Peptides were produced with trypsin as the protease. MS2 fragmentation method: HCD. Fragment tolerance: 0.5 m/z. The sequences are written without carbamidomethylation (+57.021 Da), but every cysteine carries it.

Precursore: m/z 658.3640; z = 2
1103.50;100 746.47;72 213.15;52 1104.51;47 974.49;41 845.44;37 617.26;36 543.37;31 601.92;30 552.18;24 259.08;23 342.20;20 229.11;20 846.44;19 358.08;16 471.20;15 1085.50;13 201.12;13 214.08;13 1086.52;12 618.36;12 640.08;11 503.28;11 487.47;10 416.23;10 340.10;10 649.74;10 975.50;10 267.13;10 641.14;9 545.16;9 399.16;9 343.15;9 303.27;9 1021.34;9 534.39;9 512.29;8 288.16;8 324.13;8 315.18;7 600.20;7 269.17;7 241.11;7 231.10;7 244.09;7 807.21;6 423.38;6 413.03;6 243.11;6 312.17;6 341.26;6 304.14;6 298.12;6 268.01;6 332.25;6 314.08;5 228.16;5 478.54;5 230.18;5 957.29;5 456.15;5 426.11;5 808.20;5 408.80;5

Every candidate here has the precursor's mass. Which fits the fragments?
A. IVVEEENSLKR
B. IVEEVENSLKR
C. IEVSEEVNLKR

B
b and y ions matched to peaks: 10 for A, 15 for B and 8 for C.

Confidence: near certain
Annotated peaks: 213.15 b2; 303.27 y2; 314.08 a3; 324.13 b3-H2O; 342.20 b3; 399.16 y3-NH3; 416.23 y3; 423.38 y7(2+); 471.20 b4; 503.28 y4; 543.37 y9-H2O(2+); 552.18 b5-H2O or y9(2+); 601.92 y10(2+); 617.26 y5; 618.36 y5 isotope; 746.47 y6; 845.44 y7; 846.44 y7 isotope; 974.49 y8; 975.50 y8 isotope; 1085.50 y9-H2O; 1103.50 y9; 1104.51 y9 isotope